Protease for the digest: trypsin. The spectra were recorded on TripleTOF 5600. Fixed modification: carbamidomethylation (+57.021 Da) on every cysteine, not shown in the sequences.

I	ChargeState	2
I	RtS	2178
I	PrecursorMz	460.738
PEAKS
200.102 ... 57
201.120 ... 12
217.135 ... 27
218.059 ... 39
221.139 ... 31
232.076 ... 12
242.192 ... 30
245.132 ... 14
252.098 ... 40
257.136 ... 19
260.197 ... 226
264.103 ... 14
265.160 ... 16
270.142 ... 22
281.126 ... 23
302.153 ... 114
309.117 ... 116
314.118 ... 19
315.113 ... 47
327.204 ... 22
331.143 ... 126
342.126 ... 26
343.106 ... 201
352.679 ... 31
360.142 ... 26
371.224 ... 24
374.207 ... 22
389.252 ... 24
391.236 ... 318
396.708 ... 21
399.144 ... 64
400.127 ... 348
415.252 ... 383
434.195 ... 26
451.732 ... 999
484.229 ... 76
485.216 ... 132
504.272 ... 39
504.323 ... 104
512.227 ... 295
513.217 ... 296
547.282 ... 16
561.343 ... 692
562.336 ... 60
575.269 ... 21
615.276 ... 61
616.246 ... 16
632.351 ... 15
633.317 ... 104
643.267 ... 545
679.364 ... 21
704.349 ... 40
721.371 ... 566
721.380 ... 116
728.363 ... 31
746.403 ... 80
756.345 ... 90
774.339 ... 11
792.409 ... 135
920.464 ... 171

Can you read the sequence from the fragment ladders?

Precursor (2+) at m/z 460.738: neutral mass 919.461 Da.

y series, read from the C-terminus, starting from water plus a proton (19.018):
y2 260.197: +241.179 = a gap that may be K + L/I (this step gives no order)
y3 391.236: +131.039 = M
y4 504.323: +113.087 = L/I
y5 561.343: +57.020 = G
y6 721.371: +160.028 = C(+57.02)
y7 792.409: +71.038 = A
Whole peptide (MH+) minus the last y ion: 128.06 = Q

What the steps support is QACGLM[gap 241.179]; they leave the rest open. L is written for L/I.

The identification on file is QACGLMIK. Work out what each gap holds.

241.179: IK, 241.179 by calculation
Calculated mass 919.462 Da; observed 919.461 Da.

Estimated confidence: high
Assignments:
451.732: parent-18^2
561.343: y5
721.371: y6
643.267: b6-18
400.127: b4-17
391.236: y3
513.217: b5-17
512.227: b5-18
260.197: y2
343.106: b3-17
920.464: parent
792.409: y7
331.143: int(CGL)
302.153: int(GLM)
504.323: y4
756.345: b7-18
399.144: b4-18
200.102: b2
704.349: y6-17
218.059: int(CG)
352.679: y6-17^2
217.135: int(LM-28)
342.126: b3-18
374.207: y3-17
396.708: y7^2
245.132: int(LM)
232.076: int(AC)